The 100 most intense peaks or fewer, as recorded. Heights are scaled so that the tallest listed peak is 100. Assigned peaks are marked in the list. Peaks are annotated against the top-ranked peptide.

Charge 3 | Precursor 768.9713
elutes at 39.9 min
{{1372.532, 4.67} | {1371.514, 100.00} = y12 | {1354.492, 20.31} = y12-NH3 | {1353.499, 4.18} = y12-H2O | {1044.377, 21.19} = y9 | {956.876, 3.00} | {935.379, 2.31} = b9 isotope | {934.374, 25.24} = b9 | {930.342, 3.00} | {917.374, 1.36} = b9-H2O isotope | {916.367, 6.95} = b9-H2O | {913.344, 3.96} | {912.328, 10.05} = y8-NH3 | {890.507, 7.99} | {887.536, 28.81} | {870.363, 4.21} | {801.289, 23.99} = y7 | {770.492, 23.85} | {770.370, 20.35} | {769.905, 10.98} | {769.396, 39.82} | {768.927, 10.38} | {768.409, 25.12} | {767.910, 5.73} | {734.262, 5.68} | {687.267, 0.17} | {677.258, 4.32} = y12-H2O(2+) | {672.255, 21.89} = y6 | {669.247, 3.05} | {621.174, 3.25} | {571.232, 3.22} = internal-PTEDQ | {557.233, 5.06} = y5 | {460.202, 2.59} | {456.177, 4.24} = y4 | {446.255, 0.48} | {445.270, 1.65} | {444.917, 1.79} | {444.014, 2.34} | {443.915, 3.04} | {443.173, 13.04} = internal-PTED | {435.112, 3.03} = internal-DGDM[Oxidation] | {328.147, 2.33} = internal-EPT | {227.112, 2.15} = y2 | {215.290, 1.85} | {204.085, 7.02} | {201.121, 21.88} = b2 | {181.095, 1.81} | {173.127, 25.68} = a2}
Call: TVLDGDM[Oxidation]GEPTEDQEDTNDHA (good, 90%)
Formula: C90H137N25O44S; Calculated monoisotopic mass: 2303.8972 Da; Precursor error: -2.2 ppm; Matched intensity: 59%; Precursor neutral mass: 2303.892 Da; Order not shown by the fragments: T1-V2, L3-E9, P10-E12, D13-Q14, N18-D19, H20-A21

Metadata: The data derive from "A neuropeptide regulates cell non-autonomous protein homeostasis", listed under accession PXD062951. Organism(s): Caenorhabditis elegans. The study asks how activating the endoplasmic reticulum unfolded protein response in glia signals to peripheral tissues in C. elegans, and which neuropeptides are involved. Endogenous neuropeptides were profiled in day 2 adult worms from different strains, with ten replicates per strain, alongside genetic screens that pointed to FLP-17. Conditions of this sample: material: whole worms (adult hermaphrodites); time: day 2 of adulthood; medium: liquid culture with E. coli OP50; extract: methanol/water/acetic acid peptide extract, delipidated, size-excluded, C18 desalted. Enzyme: none (no digestion step). Spectra from Q Exactive.